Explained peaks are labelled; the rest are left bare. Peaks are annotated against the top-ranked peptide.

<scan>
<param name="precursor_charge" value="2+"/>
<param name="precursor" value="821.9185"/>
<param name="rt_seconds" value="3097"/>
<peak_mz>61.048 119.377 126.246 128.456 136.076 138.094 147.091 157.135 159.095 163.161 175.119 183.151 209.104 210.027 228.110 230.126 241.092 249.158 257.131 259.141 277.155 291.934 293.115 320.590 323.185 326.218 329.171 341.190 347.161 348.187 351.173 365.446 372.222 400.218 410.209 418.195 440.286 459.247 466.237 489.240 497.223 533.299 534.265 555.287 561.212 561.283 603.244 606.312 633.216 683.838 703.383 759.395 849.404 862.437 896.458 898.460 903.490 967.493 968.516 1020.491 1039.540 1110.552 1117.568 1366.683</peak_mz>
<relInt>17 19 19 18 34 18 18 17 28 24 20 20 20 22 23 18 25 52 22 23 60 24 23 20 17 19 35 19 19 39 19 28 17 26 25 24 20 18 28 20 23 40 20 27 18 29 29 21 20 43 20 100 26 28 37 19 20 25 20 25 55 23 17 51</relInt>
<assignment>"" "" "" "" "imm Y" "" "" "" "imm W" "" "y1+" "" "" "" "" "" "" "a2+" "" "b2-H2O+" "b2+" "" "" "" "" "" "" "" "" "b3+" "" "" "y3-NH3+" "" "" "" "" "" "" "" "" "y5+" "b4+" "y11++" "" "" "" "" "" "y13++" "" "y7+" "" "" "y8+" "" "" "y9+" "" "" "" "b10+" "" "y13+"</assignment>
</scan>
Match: YLAWAAAHPEGSLTR
Confidence: 0.99
Modified residues: none
Monoisotopic mass: 1641.8263 Da
Explained intensity: 38%
Bonds covered: 8 of 14
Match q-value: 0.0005
Precursor neutral mass: 1641.822 Da

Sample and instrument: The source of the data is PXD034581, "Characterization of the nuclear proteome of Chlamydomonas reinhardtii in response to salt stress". The biological source of the sample is Chlamydomonas reinhardtii. The sample: strain: CC-503 cw92 mt+; material: cells; extract: nuclear proteins; medium: TAP medium; time: 24 h. Enzyme used for proteolysis: trypsin. Instrument of acquisition: maXis.